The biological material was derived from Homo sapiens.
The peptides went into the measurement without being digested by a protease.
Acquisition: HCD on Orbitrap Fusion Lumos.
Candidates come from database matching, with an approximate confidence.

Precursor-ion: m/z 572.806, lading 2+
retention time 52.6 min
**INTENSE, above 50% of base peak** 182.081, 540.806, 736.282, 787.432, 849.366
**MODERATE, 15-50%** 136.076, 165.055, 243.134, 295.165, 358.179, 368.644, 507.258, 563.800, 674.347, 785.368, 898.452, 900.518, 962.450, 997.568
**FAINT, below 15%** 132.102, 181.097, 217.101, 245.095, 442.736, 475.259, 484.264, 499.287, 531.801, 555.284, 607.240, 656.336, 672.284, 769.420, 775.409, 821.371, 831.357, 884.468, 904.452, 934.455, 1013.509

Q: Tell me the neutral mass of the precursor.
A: 1143.597 Da, the result of (m/z minus 1.00728) times 2.

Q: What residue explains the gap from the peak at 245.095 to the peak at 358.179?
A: Here the gap is 113.084, a match for leucine or isoleucine (L/I) with its residue mass of 113.084.

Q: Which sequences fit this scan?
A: M(+15.99)PLLRQEEL (99%)

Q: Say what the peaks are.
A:
m/z 540.806: parent-CH4SO++
m/z 787.432: y6+
m/z 997.568: y8+
m/z 900.518: y7+
m/z 674.347: y5+
m/z 563.800: parent-H2O++
m/z 507.258: b8++
m/z 243.134: y2-H2O+
m/z 358.179: b3+
m/z 499.287: y8++
m/z 132.102: y1+
m/z 245.095: b2+
m/z 181.097: b2-CH4SO+
m/z 884.468: b7+
m/z 1013.509: b8+
m/z 656.336: y5-H2O+
m/z 769.420: y6-H2O+
m/z 217.101: a2+
m/z 442.736: b7++
Probable co-eluting peptide: KSDEM(+15.99)ELLY, 2+, precursor 572.27. Ions: y1+ 182.081, y2+ 295.165, b5+ 607.240, b6+ 736.282, b7+ 849.366, b8+ 962.450